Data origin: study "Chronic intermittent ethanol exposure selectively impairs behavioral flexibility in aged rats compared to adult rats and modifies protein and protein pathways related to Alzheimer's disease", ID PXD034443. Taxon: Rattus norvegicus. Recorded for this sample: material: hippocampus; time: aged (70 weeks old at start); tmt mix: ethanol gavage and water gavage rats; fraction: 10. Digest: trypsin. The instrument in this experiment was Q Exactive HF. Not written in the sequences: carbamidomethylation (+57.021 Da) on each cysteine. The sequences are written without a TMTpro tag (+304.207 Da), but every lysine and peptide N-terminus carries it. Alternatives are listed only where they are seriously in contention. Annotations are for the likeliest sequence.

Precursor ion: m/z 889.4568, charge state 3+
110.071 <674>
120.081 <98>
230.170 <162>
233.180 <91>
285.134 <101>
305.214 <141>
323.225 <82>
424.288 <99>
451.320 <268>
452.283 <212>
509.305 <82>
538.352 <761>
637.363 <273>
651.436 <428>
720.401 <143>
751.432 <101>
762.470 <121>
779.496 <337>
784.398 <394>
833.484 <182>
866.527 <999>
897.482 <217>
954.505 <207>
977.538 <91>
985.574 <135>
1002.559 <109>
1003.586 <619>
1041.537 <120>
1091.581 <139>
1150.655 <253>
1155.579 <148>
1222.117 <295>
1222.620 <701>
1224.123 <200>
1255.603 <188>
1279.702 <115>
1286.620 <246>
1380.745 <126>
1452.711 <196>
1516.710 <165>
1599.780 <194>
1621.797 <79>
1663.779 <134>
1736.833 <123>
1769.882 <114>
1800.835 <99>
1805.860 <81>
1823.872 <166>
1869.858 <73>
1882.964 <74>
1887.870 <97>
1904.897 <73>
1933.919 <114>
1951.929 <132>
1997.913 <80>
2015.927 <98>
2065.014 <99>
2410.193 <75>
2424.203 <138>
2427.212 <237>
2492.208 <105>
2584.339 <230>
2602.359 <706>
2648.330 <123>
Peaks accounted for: 866.527 [y5] | 538.352 [y2] | 1222.620 [b9-CH4SO] | 110.071 [imm H] | 1003.586 [y6] | 651.436 [y3] | 784.398 [b4] | 779.496 [y4] | 637.363 [b3] | 451.320 [y1] | 1150.655 [y7] | 1286.620 [b9] | 897.482 [b5] | 452.283 [b1] | 954.505 [b6] | 1452.711 [b11-CH4SO] | 1599.780 [b12-CH4SO] | 833.484 [b5-CH4SO] | 1823.872 [b14-CH4SO] | 1516.710 [b11] | 1155.579 [b8] | 720.401 [b4-CH4SO] | 305.214 [cleaved tag] | 1091.581 [b8-CH4SO] | 985.574 [y6-H2O] | 1663.779 [b12] | 1951.929 [b15-CH4SO] | 1380.745 [y9] | 1736.833 [b13-CH4SO] | 762.470 [y4-NH3] | 1041.537 [b7] | 1279.702 [y8] | 1769.882 [y13] | 285.134 [internal-FH] | 1800.835 [b13] | 424.288 [a1] | 2065.014 [b16-CH4SO] | 2015.927 [b15] | 120.081 [imm F] | 1887.870 [b14] | 977.538 [b7-CH4SO] | 509.305 [b2] | 1997.913 [b15-H2O] | 1882.964 [y14] | 1869.858 [b14-H2O]
Sequence: FGQM(ox)LGSNMTEFHSQISK (confidence 99%)
Modified residues: oxidation on M4 | Calculated monoisotopic mass: 2665.3489 Da | Error: -0.1 ppm | Explained intensity: 76% | Backbone bonds with an ion: 17 of 17 | Order taken from the database: none